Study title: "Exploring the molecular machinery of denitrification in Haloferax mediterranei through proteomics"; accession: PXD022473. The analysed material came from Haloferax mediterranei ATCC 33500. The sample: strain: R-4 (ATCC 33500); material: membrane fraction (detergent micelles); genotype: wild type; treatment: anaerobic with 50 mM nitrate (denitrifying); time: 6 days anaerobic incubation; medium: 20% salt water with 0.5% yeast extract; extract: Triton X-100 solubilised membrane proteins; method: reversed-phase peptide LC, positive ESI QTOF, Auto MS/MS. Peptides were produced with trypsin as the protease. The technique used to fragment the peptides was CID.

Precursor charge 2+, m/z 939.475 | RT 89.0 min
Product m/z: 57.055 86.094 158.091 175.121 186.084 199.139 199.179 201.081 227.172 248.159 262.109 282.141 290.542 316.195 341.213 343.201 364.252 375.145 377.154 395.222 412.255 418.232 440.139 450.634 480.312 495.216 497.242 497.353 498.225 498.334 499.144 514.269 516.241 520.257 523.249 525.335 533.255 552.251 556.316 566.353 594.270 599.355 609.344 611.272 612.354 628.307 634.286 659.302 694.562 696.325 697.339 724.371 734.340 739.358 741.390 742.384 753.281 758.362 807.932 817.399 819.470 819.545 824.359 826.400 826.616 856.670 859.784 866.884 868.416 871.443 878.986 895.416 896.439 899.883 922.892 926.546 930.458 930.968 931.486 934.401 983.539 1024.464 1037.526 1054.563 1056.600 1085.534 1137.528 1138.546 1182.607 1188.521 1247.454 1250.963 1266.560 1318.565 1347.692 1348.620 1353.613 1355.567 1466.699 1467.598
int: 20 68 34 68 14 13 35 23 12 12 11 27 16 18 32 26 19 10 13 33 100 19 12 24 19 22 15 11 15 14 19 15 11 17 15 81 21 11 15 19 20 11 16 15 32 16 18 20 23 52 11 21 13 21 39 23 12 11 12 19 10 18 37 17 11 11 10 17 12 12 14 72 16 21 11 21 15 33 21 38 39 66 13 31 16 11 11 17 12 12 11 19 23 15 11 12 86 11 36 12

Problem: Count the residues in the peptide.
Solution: 17 amino acid residues.

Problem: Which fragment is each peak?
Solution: {"y1 +R": 175.121, "y4 +GSV": 418.232, "y5 +D": 533.255, "y6 +Y": 696.325, "y8 +AQ": 895.416, "y9 +E": 1024.464, "y10 +L": 1137.528, "y11 +E": 1266.560, "y12 +S": 1353.613, "y13 +L": 1466.699, "y15++ +NA": 826.400, "b2 +LI": 227.172, "b3 +N": 341.213, "b4 +A": 412.255, "b5 +L": 525.335, "b6 +S": 612.354, "b9 +ELE": 983.539, "b10 +A": 1054.563, "b11 +Q": 1182.607, "y1-NH3": 158.091, "y3-H2O": 343.201, "y5-NH3": 516.241, "y15-H2O++": 817.399, "b4-NH3": 395.222, "b7-NH3": 724.371, "b10-NH3": 1037.526, "a2": 199.179, "prec-H2O++": 930.458, "prec-NH3++": 930.968, "int NA": 186.084, "immonium L/I": 86.094}

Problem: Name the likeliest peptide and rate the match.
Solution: LINALSELEAQYDGSVR (0.90)

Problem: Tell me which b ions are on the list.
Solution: b2, b3, b4, b5, b6, b9, b10 and b11.